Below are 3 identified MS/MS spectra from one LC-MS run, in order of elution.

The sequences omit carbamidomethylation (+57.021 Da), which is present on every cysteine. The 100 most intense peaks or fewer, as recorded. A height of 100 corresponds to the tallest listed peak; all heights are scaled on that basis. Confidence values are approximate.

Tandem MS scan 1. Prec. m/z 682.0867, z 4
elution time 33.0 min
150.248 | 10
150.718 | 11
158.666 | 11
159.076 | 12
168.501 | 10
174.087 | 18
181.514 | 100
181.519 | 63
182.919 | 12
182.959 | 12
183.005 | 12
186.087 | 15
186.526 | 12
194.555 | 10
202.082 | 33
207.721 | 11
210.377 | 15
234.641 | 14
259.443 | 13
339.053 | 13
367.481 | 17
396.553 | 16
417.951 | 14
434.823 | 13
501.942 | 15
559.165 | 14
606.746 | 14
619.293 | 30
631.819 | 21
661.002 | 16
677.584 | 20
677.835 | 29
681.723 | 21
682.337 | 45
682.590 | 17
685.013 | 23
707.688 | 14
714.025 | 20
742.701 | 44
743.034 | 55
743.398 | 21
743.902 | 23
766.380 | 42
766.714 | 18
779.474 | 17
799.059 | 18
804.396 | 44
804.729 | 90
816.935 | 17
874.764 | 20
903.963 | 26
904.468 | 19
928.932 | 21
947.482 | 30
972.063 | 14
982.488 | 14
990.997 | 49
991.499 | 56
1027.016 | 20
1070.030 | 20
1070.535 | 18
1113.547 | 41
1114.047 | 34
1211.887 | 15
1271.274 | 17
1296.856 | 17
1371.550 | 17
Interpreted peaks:
- y12^2+, 743.398
- y13^2+, 816.935
- y15^2+, 903.963
- y16^2+, 947.482
- y17^2+, 990.997
- y17^3+, 661.002
- y19^2+, 1070.030
- y20^2+, 1113.547
- y20^3+, 742.701
- y21^3+, 766.380
- y22^3+, 804.396
- y23^4+, 631.819
- b2, 202.082
- y17-NH3^2+, 982.488
- a2, 174.087
- precursor-H2O^4+, 677.584
- precursor-NH3^4+, 677.835
- y20^3+ iso1, 743.034
- y12^2+ iso1, 743.902
- y21^3+ iso1, 766.714
- y22^3+ iso1, 804.729
- y15^2+ iso1, 904.468
- y17^2+ iso1, 991.499
- y19^2+ iso1, 1070.535
- y20^2+ iso1, 1114.047
Proposed peptides: {"NSINASSASSSSFSQQHQHLLEPLR": "highly likely"}
Mass error: -1.4 ppm; Share of listed intensity explained: 50%; Cleavages seen: 10 of 24; Taxon: Chlamydomonas reinhardtii

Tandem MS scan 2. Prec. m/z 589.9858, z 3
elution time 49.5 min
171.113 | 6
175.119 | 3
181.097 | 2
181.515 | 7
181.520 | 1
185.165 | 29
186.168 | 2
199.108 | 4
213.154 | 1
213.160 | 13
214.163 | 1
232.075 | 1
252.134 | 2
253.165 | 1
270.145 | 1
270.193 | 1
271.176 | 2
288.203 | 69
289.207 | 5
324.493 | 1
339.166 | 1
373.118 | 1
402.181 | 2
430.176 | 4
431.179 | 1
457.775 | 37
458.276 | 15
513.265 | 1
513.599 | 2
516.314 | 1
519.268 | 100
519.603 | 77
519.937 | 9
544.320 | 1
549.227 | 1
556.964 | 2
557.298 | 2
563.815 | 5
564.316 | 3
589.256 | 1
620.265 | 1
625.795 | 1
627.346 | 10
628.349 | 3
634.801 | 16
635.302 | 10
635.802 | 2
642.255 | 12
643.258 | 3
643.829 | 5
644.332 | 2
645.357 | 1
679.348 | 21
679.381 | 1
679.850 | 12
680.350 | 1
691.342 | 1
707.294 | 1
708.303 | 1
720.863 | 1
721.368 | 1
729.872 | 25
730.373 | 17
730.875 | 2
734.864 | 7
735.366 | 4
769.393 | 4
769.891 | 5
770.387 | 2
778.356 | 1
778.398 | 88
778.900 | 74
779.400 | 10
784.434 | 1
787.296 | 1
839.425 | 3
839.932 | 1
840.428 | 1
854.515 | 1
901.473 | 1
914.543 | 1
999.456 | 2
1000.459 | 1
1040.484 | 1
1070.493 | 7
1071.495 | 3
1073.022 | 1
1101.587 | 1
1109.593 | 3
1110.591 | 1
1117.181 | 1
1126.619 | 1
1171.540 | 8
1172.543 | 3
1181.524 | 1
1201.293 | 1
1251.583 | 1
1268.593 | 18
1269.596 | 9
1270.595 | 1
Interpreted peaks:
- y1, 175.119
- y2, 288.203
- y4, 516.314
- y5, 645.357
- y7, 914.543
- y7^2+, 457.775
- y9, 1126.619
- y9^2+, 563.815
- y10^2+, 643.829
- y11^2+, 679.348
- y12^2+, 729.872
- y13^2+, 778.398
- y13^3+, 519.268
- y14^3+, 556.964
- b2, 213.160
- y2-H2O, 270.193
- y2-NH3, 271.176
- y5-H2O, 627.346
- y6-NH3, 784.434
- y9-NH3, 1109.593
- y12-H2O^2+, 720.863
- y13-H2O^2+, 769.393
- y13-NH3^2+, 769.891
- a2, 185.165
- internal PT-CO, 171.113
- internal PT-H2O, 181.097
- internal PT, 199.108
- internal AC, 232.075
- internal PTA-H2O, 252.134
- internal PTA, 270.145
- internal CPD, 373.118
- internal PTAC, 430.176
- internal PTACPD, 642.255
- a2 iso1, 186.168
- b2 iso1, 214.163
- y2 iso1, 289.207
- internal PTAC iso1, 431.179
- y7^2+ iso1, 458.276
- y13^3+ iso1, 519.603
- y13^3+ iso2, 519.937
- y14^3+ iso1, 557.298
- y9^2+ iso1, 564.316
- y5-H2O iso1, 628.349
- internal PTACPD iso1, 643.258
- y10^2+ iso1, 644.332
- y11^2+ iso1, 679.850
- y11^2+ iso2, 680.350
- y12-H2O^2+ iso1, 721.368
- y12^2+ iso1, 730.373
- y12^2+ iso2, 730.875
- y13-NH3^2+ iso1, 770.387
- y13^2+ iso1, 778.900
- y13^2+ iso2, 779.400
- y9-NH3 iso1, 1110.591
Proposed peptides: {"VLPTACPDIRELDLR": "almost certain"}
Mass error: +0.4 ppm; Share of listed intensity explained: 85%; Cleavages seen: 11 of 14; Taxon: Chlamydomonas reinhardtii

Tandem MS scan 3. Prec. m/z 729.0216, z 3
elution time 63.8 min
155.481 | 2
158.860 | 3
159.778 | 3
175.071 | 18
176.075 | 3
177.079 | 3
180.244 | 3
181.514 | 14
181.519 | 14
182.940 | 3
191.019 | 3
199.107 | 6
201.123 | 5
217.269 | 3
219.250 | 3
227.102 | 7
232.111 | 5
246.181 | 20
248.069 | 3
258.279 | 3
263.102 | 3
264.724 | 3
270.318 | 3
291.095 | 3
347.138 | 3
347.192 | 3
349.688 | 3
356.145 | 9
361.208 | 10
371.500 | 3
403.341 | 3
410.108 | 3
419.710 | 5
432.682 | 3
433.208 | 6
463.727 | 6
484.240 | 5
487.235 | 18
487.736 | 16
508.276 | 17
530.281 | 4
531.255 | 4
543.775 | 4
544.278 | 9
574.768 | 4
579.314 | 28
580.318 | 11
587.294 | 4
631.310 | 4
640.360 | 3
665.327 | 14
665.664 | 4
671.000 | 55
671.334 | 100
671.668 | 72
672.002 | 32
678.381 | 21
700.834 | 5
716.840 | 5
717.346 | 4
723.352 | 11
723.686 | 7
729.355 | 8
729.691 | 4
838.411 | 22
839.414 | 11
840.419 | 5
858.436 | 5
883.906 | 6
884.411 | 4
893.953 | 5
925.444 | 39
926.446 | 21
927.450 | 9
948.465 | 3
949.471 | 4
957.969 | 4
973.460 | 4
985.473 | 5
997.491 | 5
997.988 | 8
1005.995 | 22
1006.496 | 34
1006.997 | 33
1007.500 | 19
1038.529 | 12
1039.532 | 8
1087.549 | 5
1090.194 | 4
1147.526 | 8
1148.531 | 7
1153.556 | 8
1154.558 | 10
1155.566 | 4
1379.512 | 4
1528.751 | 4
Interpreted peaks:
- y2, 246.181
- y3, 361.208
- y4, 508.276
- y5, 579.314
- y6, 678.381
- y7, 838.411
- y7^2+, 419.710
- y8, 925.444
- y9, 1038.529
- y10, 1153.556
- y17^2+, 1005.995
- y17^3+, 671.000
- b2, 175.071
- b10, 1147.526
- y16-H2O^2+, 948.465
- y17-NH3^2+, 997.491
- precursor-NH3^3+, 723.352
- internal SCV, 347.138
- internal PEE, 356.145
- internal VAFD, 433.208
- internal PEEK, 484.240
- b2 iso1, 176.075
- y5 iso1, 580.318
- y17^3+ iso1, 671.334
- y17^3+ iso2, 671.668
- y17^3+ iso3, 672.002
- precursor-NH3^3+ iso1, 723.686
- y7 iso1, 839.414
- y7 iso2, 840.419
- y8 iso1, 926.446
- y8 iso2, 927.450
- y17-NH3^2+ iso1, 997.988
- y17^2+ iso1, 1006.496
- y17^2+ iso2, 1006.997
- y17^2+ iso3, 1007.500
- y9 iso1, 1039.532
- b10 iso1, 1148.531
- y10 iso1, 1154.558
- y10 iso2, 1155.566
Proposed peptides: {"SSPEEKLNFDLSCVAFDVK": "almost certain"}
Mass error: +1.0 ppm; Share of listed intensity explained: 72%; Cleavages seen: 10 of 18; Taxon: Chlamydomonas reinhardtii

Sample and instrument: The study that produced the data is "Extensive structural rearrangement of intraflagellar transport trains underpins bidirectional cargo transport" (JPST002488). Material from Chlamydomonas reinhardtii was analysed. enzyme=trypsin. MS instrument: Orbitrap Eclipse.